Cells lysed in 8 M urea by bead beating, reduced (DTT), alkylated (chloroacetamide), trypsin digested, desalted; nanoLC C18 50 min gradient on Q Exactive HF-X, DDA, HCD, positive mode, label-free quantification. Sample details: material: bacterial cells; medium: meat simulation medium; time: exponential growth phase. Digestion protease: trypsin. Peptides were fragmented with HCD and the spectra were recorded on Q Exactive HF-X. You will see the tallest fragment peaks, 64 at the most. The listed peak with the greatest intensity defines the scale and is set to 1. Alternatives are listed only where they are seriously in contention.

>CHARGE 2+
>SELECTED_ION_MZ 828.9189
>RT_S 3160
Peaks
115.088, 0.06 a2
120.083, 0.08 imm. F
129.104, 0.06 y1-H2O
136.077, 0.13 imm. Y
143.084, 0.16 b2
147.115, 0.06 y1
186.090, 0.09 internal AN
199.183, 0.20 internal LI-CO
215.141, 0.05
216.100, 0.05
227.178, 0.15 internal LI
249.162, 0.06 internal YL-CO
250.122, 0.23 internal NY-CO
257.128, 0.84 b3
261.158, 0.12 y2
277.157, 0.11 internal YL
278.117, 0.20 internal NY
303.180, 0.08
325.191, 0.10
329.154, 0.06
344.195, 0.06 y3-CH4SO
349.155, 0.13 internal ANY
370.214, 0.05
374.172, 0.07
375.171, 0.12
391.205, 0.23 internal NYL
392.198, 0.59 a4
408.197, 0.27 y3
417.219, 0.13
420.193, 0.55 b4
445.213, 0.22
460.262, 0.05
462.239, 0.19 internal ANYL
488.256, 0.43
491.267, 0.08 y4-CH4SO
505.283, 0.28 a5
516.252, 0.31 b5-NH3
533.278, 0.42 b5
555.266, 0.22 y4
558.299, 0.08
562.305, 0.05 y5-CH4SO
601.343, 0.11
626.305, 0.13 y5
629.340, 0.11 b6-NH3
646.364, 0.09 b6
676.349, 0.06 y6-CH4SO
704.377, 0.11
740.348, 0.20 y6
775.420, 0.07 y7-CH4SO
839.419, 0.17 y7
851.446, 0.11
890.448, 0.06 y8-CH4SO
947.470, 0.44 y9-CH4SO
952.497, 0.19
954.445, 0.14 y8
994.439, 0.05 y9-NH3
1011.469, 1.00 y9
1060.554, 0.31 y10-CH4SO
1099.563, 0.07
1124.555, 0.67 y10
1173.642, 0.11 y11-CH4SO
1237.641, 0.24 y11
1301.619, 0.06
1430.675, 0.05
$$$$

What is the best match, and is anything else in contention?
AANYLIGDVNAFM[Oxidation]NK - 99%

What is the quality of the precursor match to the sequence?
Calculation gives m/z 828.9061, hence an error of +15.4 ppm.

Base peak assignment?
The ion y9 accounts for m/z 1011.469: the last 9 residues (GDVNAFMNK), charge 1+.

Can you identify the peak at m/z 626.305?
At m/z 626.305: y5, corresponding to the last 5 residues (AFMNK), charge 1+.

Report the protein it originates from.
Aspartyl/glutamyl-tRNA(Asn/Gln) amidotransferase subunit B (gatB, A0AB35G1J9, Leuconostoc gelidum), residues 345 to 359 (shared; other genes: 1).